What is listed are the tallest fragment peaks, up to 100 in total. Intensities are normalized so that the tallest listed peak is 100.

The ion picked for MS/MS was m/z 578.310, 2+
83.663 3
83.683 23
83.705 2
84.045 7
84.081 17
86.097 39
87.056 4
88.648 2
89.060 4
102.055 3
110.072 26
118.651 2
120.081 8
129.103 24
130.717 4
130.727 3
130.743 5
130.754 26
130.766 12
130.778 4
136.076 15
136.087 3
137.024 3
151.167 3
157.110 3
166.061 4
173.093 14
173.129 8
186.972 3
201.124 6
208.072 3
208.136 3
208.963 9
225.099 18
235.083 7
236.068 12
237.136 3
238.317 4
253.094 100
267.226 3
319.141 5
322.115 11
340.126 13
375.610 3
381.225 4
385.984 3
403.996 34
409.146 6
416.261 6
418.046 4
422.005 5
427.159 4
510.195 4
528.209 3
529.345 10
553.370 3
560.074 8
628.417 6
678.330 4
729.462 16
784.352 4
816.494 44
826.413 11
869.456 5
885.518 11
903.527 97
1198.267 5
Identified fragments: immonium Q-NH3 (84.045), immonium L/I (86.097), immonium H (110.072), int TV-CO (173.129), int TV (201.124), a2 (225.099), b2-H2O (235.083), b2 (253.094), b3-H2O (322.115), b3 (340.126), b4-H2O (409.146), y3 (416.261), b4 (427.159), b5-H2O (510.195), b5 (528.209), y4 (529.345), y5 (628.417), y6 (729.462), y7 (816.494), y8-H2O (885.518), y8 (903.527)
Match: DHSSTVLQRL (secure, 99%)
Calculated monoisotopic mass: 1154.6044 Da
Matched intensity: 57%
Backbone bonds with an ion: 6 of 9
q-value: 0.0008
From protein: Kelch-like protein 36 (KLHL36, Q8N4N3)
Neutral mass: 1154.605 Da
Order not shown by the fragments: D1-H2, Q8-L10

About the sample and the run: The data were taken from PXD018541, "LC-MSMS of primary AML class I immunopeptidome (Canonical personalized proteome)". The sample comes from Homo sapiens. Sample conditions: material: leukemic blasts; clinical group: acute myeloid leukemia; extract: MHC class I peptides. Measurement was carried out with no protease digestion. Instrument for these spectra: Q Exactive HF.